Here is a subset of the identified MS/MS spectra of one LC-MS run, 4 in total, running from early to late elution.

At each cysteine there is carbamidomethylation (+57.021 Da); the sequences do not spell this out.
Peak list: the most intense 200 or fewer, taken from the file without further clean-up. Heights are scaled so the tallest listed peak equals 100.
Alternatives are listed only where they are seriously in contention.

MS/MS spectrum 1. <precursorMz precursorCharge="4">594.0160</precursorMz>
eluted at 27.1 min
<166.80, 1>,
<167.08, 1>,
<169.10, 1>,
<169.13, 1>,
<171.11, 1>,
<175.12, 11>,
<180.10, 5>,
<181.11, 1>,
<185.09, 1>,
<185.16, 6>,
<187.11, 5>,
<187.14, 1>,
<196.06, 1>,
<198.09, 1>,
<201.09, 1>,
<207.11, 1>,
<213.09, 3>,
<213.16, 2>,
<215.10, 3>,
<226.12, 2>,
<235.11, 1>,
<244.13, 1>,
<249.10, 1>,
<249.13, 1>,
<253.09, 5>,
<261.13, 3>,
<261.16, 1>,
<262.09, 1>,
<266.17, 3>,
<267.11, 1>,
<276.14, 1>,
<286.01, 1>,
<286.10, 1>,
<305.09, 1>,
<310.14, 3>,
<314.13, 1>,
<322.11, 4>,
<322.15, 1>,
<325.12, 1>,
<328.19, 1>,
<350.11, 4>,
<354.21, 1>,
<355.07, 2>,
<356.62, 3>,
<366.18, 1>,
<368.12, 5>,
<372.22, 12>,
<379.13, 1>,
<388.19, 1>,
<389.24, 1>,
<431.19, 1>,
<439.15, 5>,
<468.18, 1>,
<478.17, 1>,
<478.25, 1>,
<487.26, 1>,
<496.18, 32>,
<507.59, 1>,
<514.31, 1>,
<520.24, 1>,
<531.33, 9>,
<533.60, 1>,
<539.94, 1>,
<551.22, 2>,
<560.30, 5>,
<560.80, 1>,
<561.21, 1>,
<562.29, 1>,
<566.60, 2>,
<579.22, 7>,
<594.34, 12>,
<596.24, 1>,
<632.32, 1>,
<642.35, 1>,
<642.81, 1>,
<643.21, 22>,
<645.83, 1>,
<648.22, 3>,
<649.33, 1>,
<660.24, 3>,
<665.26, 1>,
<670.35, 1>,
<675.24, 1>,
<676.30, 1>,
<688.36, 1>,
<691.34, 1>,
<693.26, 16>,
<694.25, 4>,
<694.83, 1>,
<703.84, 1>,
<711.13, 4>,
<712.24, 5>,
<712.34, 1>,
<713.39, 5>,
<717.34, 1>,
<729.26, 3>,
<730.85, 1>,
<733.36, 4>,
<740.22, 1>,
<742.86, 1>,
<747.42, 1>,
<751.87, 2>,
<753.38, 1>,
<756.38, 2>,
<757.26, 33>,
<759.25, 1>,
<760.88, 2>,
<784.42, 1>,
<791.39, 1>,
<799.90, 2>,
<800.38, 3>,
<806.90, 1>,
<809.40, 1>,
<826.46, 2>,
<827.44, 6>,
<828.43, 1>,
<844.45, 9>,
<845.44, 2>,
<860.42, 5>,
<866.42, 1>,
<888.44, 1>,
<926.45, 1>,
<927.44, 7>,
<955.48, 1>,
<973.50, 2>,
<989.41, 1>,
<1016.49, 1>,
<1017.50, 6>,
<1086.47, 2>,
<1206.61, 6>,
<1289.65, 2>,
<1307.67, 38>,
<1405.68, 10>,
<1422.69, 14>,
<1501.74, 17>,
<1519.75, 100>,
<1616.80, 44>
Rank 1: HDDAGM[Oxidation]NPPDTSFQPTDTVRR (0.99)
Mass error: -4.3 ppm
Intensity explained: 73%
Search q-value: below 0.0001
Annotated peaks:
m/z 175.12: y1
m/z 185.09: PD-CO internal
m/z 207.11: SF-CO internal
m/z 213.09: PD internal
m/z 226.12: QP internal
m/z 235.11: SF internal
m/z 253.09: b2
m/z 262.09: M[Oxidation]N internal
m/z 266.17: y4 2+
m/z 276.14: FQ internal
m/z 310.14: PPD internal
m/z 314.13: PDT internal
m/z 322.11: b6 2+
m/z 350.11: b3-H2O
m/z 368.12: b3
m/z 379.13: b7 2+
m/z 439.15: b4
m/z 468.18: a5
m/z 478.17: b5-H2O
m/z 478.25: y8-NH3 2+
m/z 496.18: b5
m/z 514.31: y4-NH3
m/z 531.33: y4
m/z 560.30: y9 2+
m/z 560.80: y9 2+ 13C
m/z 579.22: b6-CH4SO
m/z 643.21: b6
m/z 645.83: y11-NH3 2+
m/z 670.35: PTDTVR internal
m/z 693.26: b7-CH4SO
m/z 729.26: a7
m/z 740.22: b7-NH3
m/z 747.42: y6
m/z 751.87: y13-NH3 2+
m/z 757.26: b7
m/z 799.90: y14-H2O 2+
m/z 800.38: y14-NH3 2+
m/z 826.46: y7-H2O
m/z 827.44: y7-NH3
m/z 844.45: y7
m/z 955.48: y8-NH3
m/z 1206.61: y10
m/z 1289.65: y11-H2O
m/z 1307.67: y11
m/z 1405.68: y12-NH3
m/z 1422.69: y12
m/z 1501.74: y13-H2O
m/z 1519.75: y13
m/z 1616.80: y14

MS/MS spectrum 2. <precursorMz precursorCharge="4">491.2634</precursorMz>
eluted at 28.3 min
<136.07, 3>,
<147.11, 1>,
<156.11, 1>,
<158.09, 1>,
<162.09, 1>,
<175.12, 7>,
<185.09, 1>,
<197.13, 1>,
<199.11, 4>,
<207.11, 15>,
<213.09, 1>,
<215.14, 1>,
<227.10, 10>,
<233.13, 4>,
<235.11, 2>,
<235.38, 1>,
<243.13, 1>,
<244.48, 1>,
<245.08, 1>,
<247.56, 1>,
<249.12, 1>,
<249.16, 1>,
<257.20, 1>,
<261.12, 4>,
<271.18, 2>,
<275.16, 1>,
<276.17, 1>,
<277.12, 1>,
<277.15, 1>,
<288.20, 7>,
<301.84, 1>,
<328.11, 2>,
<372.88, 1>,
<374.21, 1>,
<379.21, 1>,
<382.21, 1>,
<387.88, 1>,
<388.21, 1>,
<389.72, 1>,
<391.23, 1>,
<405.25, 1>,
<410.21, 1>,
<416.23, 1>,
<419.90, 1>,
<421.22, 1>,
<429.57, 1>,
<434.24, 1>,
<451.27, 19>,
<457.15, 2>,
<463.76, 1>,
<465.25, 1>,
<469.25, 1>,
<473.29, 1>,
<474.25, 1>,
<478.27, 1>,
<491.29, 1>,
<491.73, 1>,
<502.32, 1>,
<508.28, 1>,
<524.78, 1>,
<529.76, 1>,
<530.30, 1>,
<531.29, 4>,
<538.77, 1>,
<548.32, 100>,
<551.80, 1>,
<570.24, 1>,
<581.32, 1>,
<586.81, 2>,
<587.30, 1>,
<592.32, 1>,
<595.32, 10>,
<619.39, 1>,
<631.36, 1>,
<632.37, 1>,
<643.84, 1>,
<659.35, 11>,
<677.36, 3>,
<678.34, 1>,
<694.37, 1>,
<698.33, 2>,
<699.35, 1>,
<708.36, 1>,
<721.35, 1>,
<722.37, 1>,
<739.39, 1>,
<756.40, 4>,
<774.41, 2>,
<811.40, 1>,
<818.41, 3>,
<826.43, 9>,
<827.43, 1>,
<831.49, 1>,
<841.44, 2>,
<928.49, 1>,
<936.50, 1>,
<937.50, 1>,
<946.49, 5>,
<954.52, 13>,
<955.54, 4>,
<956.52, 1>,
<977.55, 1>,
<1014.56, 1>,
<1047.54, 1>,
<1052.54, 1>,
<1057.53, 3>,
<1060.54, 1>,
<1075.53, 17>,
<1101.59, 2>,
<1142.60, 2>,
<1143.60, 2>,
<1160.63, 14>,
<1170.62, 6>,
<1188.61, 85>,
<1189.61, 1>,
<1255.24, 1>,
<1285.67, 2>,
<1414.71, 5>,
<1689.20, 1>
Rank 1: SFKKKPDDELPEPYLR (0.99)
Mass error: -0.7 ppm
Intensity explained: 81%
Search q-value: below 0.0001
Annotated peaks:
m/z 136.07: immonium Y
m/z 158.09: y1-NH3
m/z 175.12: y1
m/z 185.09: PD-CO internal
m/z 199.11: PE-CO internal
m/z 207.11: a2
m/z 213.09: PD internal
m/z 215.14: EL-CO internal
m/z 227.10: PE internal
m/z 233.13: PY-CO internal
m/z 235.11: b2
m/z 243.13: EL internal
m/z 245.08: DE internal
m/z 249.16: YL-CO internal
m/z 257.20: KK internal
m/z 261.12: PY internal
m/z 271.18: y2-NH3
m/z 276.17: FK internal
m/z 277.15: YL internal
m/z 288.20: y2
m/z 328.11: PDD internal
m/z 374.21: PYL internal
m/z 434.24: y3-NH3
m/z 451.27: y3
m/z 457.15: PDDE internal
m/z 465.25: b8-NH3 2+
m/z 473.29: b4-H2O
m/z 529.76: b9-NH3 2+
m/z 531.29: y4-NH3
m/z 548.32: y4
m/z 570.24: PDDEL internal
m/z 619.39: b5
m/z 659.35: y5-H2O
m/z 677.36: y5
m/z 699.35: b12-NH3 2+
m/z 756.40: b13 2+
m/z 774.41: y6
m/z 928.49: b8-H2O
m/z 946.49: b8
m/z 1047.54: a9
m/z 1057.53: b9-H2O
m/z 1075.53: b9
m/z 1160.63: a10
m/z 1170.62: b10-H2O
m/z 1188.61: b10
m/z 1189.61: b10 13C
m/z 1285.67: b11
m/z 1414.71: b12

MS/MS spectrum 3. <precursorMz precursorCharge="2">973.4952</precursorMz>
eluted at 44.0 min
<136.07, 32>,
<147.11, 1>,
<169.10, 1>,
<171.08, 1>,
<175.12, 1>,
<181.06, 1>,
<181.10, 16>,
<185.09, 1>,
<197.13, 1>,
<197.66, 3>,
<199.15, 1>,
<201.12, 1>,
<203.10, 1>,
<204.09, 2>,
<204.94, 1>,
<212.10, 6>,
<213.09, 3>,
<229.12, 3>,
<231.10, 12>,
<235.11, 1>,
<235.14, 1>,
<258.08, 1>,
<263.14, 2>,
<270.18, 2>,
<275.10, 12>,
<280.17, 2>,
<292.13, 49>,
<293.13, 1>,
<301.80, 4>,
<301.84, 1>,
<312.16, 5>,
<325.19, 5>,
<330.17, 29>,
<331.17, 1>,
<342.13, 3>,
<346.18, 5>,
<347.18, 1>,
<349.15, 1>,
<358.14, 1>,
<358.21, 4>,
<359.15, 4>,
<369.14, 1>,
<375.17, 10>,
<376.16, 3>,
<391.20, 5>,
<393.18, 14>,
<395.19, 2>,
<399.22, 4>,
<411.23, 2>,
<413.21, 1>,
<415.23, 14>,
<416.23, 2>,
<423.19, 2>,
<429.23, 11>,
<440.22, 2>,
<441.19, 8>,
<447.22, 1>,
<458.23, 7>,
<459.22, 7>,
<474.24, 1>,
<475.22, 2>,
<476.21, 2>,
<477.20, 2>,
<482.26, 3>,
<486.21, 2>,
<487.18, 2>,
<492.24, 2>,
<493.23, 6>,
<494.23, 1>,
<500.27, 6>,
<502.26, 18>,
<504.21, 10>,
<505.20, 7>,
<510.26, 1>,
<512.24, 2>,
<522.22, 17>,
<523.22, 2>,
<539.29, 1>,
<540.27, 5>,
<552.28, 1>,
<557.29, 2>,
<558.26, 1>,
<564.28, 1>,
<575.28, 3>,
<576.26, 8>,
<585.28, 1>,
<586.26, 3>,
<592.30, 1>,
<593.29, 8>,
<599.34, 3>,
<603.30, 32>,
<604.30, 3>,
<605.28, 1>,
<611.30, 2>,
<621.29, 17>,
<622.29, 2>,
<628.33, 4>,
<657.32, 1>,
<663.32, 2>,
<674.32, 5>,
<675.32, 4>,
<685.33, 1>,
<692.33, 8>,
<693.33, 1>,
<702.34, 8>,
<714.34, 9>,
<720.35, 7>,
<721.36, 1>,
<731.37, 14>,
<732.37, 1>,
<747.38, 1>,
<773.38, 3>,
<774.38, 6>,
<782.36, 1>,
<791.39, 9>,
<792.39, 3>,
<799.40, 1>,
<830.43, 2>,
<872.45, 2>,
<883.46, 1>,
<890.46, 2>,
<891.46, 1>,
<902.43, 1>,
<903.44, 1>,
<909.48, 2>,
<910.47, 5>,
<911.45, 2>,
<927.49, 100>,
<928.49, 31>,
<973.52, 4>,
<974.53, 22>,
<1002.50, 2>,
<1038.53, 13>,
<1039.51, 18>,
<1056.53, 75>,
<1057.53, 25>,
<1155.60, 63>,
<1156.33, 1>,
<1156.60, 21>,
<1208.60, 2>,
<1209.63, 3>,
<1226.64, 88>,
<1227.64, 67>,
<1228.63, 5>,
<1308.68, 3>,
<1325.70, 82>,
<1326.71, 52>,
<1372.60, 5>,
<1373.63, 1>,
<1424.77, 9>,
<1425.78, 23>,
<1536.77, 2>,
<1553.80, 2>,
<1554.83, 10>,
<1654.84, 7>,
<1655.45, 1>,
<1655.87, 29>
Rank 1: YQTEVVAVEPVQTSGPNK (0.99)
Mass error: -1.8 ppm
Intensity explained: 70%
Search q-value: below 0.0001
Annotated peaks:
m/z 147.11: y1
m/z 197.13: PV internal
m/z 201.12: EV-CO internal
m/z 203.10: TE-CO internal
m/z 212.10: PN internal
m/z 213.09: TE-H2O internal
m/z 229.12: EV internal
m/z 231.10: TE internal
m/z 270.18: VVA internal
m/z 275.10: b2-NH3
m/z 292.13: b2
m/z 293.13: b2 13C
m/z 312.16: TEV-H2O internal
m/z 325.19: PVQ internal
m/z 330.17: TEV internal
m/z 331.17: TEV internal 13C
m/z 358.21: y3
m/z 359.15: QTE internal
m/z 375.17: b3-H2O
m/z 393.18: b3
m/z 399.22: EVVA internal
m/z 415.23: y4
m/z 416.23: y4 13C
m/z 429.23: TEVV internal
m/z 502.26: y5
m/z 504.21: b4-H2O
m/z 522.22: b4
m/z 523.22: b4 13C
m/z 593.29: a5
m/z 621.29: b5
m/z 622.29: b5 13C
m/z 702.34: b6-H2O
m/z 714.34: y7-NH3
m/z 720.35: b6
m/z 721.36: b6 13C
m/z 731.37: y7
m/z 732.37: y7 13C
m/z 773.38: b7-H2O
m/z 791.39: b7
m/z 792.39: b7 13C
m/z 830.43: y8
m/z 872.45: b8-H2O
m/z 890.46: b8
m/z 891.46: b8 13C
m/z 909.48: y9-H2O
m/z 910.47: y9-NH3
m/z 927.49: y9
m/z 928.49: y9 13C
m/z 1038.53: y10-H2O
m/z 1056.53: y10
m/z 1057.53: y10 13C
m/z 1155.60: y11
m/z 1156.60: y11 13C
m/z 1226.64: y12
m/z 1227.64: y12 13C
m/z 1308.68: y13-NH3
m/z 1325.70: y13
m/z 1326.71: y13 13C
m/z 1424.77: y14

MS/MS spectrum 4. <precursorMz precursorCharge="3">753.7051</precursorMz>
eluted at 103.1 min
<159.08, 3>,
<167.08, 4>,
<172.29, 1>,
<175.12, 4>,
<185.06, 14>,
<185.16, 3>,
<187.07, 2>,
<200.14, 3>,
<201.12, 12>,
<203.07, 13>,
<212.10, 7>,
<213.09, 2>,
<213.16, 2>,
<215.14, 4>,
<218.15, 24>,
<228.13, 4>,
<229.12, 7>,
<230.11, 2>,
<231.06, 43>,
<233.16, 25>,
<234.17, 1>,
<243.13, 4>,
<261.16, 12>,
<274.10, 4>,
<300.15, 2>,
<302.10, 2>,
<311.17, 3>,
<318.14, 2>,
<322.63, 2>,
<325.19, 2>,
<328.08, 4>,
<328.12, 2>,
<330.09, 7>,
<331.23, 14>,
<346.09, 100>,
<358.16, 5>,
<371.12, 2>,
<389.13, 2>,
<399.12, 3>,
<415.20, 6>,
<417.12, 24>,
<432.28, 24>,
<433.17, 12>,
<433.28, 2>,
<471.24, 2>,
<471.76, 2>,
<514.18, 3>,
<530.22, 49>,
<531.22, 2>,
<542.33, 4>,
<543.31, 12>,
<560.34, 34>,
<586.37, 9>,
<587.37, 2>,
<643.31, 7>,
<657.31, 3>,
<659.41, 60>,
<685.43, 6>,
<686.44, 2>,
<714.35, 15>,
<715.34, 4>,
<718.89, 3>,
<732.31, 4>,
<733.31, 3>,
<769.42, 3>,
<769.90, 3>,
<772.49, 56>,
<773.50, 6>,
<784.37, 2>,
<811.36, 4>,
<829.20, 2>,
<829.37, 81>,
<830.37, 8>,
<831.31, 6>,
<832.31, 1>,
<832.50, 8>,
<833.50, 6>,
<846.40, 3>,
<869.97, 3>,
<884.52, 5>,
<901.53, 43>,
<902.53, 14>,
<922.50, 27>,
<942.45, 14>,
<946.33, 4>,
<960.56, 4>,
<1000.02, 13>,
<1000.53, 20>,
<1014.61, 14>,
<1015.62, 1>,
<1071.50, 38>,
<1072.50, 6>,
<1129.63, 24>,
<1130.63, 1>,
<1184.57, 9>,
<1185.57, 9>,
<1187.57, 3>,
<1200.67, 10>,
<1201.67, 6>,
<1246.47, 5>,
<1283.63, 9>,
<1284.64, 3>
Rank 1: DDDAPPGYDLADLELVQTLAK (0.99)
Mass error: -0.9 ppm
Intensity explained: 63%
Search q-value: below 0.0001
Annotated peaks:
m/z 159.08: DA-CO internal
m/z 185.16: LV-CO internal
m/z 187.07: DA internal
m/z 200.14: y2-H2O
m/z 201.12: y2-NH3
m/z 203.07: a2
m/z 212.10: QT-H2O internal
m/z 213.16: LV internal
m/z 215.14: TL internal
m/z 218.15: y2
m/z 228.13: VQ internal
m/z 229.12: DL internal
m/z 230.11: QT internal
m/z 231.06: b2
m/z 243.13: LE internal
m/z 300.15: DLA internal
m/z 302.10: DDA internal
m/z 318.14: PGY internal
m/z 328.08: b3-H2O
m/z 331.23: y3
m/z 346.09: b3
m/z 358.16: DLE internal
m/z 389.13: a4
m/z 399.12: b4-H2O
m/z 415.20: PPGY internal
m/z 417.12: b4
m/z 432.28: y4
m/z 433.17: PGYD internal
m/z 433.28: y4 13C
m/z 471.24: DLEL internal
m/z 514.18: b5
m/z 530.22: PPGYD internal
m/z 531.22: PPGYD internal 13C
m/z 542.33: y5-H2O
m/z 543.31: y5-NH3
m/z 560.34: y5
m/z 643.31: PPGYDL internal
m/z 659.41: y6
m/z 772.49: y7
m/z 773.50: y7 13C
m/z 831.31: b8
m/z 832.31: b8 13C
m/z 884.52: y8-NH3
m/z 901.53: y8
m/z 902.53: y8 13C
m/z 946.33: b9
m/z 1014.61: y9
m/z 1015.62: y9 13C
m/z 1129.63: y10
m/z 1130.63: y10 13C
m/z 1200.67: y11
m/z 1201.67: y11 13C

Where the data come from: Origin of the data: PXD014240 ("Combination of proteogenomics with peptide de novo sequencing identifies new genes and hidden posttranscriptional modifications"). Sample: Sordaria macrospora. Recorded for this sample: strain: R19027 (wild type); genotype: wild type; genome: PRJNA391581; material: mycelium; time: 7 days; medium: BMM liquid medium; method: trypsin digestion, pH 8. Protein digestion was performed with trypsin.